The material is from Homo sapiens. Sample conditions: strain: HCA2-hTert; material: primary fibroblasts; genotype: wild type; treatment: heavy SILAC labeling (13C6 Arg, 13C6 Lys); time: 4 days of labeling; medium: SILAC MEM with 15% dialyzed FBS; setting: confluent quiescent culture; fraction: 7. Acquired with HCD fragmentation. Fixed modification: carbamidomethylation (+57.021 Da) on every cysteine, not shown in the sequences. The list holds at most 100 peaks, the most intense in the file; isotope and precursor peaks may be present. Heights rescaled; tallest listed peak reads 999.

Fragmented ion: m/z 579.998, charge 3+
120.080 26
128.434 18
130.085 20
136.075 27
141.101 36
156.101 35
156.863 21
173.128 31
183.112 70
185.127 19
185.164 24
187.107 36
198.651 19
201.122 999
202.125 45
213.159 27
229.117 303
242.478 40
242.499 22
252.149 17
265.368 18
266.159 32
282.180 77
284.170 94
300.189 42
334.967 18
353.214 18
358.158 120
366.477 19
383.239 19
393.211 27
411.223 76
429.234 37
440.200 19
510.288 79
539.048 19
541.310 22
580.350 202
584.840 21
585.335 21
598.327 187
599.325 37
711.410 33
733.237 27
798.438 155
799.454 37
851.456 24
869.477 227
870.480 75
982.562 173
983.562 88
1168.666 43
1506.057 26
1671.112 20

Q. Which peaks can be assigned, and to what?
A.
284.170  y2
383.239  y3
541.310  y5
598.327  y6
711.410  y7
798.438  y8
869.477  y9
982.562  y10
1168.666  y12
584.840  y12(2+)
229.117  b2
358.158  b3
130.085  y1-NH3
266.159  y2-H2O
201.122  a2
185.127  int. LA
185.164  int. VL-CO
187.107  int. SV
213.159  int. VL
282.180  int. VLS-H2O
300.189  int. VLS
429.234  int. EVLS
202.125  a2 isotope
870.480  y9 isotope
983.562  y10 isotope

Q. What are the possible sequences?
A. DIEVLSVLASLGASVHK - high